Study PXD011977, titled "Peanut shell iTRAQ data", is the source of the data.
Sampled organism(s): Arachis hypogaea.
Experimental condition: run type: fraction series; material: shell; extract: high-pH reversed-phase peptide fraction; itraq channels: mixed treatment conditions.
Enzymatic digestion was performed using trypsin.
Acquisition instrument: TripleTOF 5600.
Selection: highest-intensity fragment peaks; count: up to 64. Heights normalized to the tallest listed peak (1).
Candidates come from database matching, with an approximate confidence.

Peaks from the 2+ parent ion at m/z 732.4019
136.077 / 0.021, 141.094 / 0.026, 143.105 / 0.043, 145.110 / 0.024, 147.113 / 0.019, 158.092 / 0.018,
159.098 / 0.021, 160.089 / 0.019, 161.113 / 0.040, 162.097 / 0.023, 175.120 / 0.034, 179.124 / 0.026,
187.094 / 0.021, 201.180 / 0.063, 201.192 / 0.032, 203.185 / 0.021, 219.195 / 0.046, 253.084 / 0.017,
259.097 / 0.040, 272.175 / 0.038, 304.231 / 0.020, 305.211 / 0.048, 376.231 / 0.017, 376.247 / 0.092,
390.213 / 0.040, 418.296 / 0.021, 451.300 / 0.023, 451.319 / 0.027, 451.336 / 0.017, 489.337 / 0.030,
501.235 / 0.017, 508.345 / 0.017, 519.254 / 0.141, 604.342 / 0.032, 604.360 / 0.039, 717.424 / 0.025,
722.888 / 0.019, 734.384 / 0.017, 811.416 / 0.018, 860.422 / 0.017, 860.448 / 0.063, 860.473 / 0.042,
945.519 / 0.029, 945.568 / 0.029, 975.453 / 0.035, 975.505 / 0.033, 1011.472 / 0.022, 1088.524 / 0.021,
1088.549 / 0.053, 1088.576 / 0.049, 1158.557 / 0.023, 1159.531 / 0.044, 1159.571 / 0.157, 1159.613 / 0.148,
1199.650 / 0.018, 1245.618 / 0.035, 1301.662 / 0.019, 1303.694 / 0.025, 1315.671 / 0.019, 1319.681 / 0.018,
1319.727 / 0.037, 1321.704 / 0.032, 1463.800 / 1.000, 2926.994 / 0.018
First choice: [+304.2054]-AIDLIDEAGSR
ID confidence: 50%
Alternatives: [+304.2054]-AIDLLDEAGSR [50%]
The sequence fits with Ile and with Leu.
Measured neutral mass: 1462.789 Da
Peak annotations under the best match: [(158.092, "y1-NH3"), (175.120, "y1"), (376.247, "b1"), (390.213, "y4"), (489.337, "b2"), (501.235, "y5-H2O"), (519.254, "y5"), (604.360, "b3"), (860.448, "y8"), (945.568, "b6"), (1088.549, "y10"), (1463.800, "parent")]